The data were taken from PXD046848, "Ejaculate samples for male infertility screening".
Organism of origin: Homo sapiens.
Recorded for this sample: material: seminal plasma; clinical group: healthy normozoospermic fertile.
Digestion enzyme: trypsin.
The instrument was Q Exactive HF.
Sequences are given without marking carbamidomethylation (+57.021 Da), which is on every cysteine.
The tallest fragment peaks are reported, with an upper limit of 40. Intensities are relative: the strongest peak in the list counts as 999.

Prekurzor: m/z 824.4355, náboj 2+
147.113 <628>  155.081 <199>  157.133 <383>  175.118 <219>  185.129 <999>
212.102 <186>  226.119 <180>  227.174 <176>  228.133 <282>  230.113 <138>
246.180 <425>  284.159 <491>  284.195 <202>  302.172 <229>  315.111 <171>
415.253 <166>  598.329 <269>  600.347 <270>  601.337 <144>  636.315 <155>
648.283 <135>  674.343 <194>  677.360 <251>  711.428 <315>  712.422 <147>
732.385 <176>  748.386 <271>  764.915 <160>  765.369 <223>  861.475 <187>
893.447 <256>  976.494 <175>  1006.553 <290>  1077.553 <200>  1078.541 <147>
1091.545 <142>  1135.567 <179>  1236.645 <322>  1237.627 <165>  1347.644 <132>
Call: LAVQTELKECMVVK
Match probability: 90%
Other possibilities: nothing close
Modified residues: only the fixed ones; Calculated mass: 1646.8736 Da; Precursor error: -10.4 ppm; Matched intensity: 52%; Cleavages seen: 10 of 13; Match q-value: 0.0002; Protein: Prolactin-inducible protein (PIP, P12273); Residues: 56-69; Species: Homo sapiens; Residues whose order the peaks leave open: L1-A2, C10-V12
What each peak is:
  185.129 b2
  147.113 y1
  246.180 y2
  157.133 a2
  1236.645 y10
  1006.553 y8
  228.133 int VQ
  893.447 y7
  765.369 y6
  284.195 b3
  674.343 y11-17^2
  212.102 int QT-18
  1135.567 y9
  732.385 y12^2
  636.315 y5
  230.113 int QT
  1347.644 y11-17